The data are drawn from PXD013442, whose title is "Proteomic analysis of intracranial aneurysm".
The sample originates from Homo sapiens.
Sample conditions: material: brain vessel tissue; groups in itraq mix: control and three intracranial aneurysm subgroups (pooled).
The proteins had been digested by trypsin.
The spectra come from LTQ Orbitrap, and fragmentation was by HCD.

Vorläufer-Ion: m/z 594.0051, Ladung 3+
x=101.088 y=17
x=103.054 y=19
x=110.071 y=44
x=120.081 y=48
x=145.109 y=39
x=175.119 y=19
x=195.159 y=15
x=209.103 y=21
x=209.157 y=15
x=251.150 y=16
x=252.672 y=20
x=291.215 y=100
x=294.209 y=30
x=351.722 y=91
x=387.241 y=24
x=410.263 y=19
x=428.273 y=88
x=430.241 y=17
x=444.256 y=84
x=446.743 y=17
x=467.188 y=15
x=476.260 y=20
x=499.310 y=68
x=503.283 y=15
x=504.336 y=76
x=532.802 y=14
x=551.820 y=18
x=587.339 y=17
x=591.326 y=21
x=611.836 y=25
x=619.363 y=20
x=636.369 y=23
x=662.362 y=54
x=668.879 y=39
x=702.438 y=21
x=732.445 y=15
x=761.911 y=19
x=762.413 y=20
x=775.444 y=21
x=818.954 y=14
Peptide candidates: {"[+144.1021]-LADFALLC[+57.0215]LDGK[+144.1021]R": 0.99}
Modified residues: an iTRAQ 4-plex tag on the N-terminus, carbamidomethylation on C8 and an iTRAQ 4-plex tag on K12
Elemental formula: C74[13C]6H134N20[15N]2O21S
Theoretical neutral mass: 1778.9957 Da
Error: -1.2 ppm
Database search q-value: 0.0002
Organism: Homo sapiens
Peak identities: 120.081 is imm(F); 145.109 is tag ion; 175.119 is y1+; 252.672 is y3++; 444.256 is b3+; 446.743 is y6++; 503.283 is y7++; 504.336 is y3+; 591.326 is b4+; 619.363 is y4+; 662.362 is b5+; 668.879 is y10++; 732.445 is y5+; 761.911 is y12++; 762.413 is y12++ iso1; 775.444 is b6+